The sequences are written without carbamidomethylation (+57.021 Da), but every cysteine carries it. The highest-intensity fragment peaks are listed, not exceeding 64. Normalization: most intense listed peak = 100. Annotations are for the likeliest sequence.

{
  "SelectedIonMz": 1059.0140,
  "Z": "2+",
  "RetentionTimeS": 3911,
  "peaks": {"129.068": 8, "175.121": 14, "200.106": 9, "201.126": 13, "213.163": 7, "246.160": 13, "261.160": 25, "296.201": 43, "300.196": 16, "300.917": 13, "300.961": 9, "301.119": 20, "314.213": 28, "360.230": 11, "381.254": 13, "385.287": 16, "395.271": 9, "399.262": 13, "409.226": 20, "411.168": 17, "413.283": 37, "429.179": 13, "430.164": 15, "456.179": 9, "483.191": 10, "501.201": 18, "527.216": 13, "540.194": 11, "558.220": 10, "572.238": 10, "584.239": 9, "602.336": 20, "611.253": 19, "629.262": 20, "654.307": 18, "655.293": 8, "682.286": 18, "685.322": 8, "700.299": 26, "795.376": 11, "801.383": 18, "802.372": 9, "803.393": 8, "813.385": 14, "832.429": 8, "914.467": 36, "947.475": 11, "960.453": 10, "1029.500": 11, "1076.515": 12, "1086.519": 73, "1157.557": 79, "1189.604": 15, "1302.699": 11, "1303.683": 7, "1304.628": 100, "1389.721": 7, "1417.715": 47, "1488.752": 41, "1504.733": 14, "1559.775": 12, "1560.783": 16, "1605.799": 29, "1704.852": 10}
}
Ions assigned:
y11	1304.628
y10	1157.557
y9	1086.519
y12	1417.715
y13	1488.752
y7	914.467
b9	700.299
y3	409.226
b8	629.262
int(AGGD)	301.119
b8-H2O	611.253
y5	654.307
b9-H2O	682.286
y6	801.383
b6-H2O	411.168
y1	175.121
b10	813.385
b6	429.179
y2	246.160
b10-H2O	795.376
y8	1029.500
b7	558.220
b11	960.453
b3	200.106
b2	129.068
Leading candidate: GAAGGDEAALFAGDLFNMYAR, 90%
Elemental formula: C93H137N25O30S
Calculated mass: 2115.9684 Da
Precursor mass error: +21.3 ppm
Cleavages seen: 16 of 20
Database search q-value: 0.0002
Source protein: Peptide chain release factor 1 (prfA, A0A1D2KDG6)
Taxon: Brochothrix thermosphacta
Order taken from the database: G1-A2, G4-D6, N17-M18

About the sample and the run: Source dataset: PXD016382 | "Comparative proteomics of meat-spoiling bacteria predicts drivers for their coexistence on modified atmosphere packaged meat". Conditions of this sample: material: bacterial cells; medium: meat simulation medium; time: exponential growth phase. The protease here was trypsin. Mass spectrometer Q Exactive HF-X, fragmentation HCD.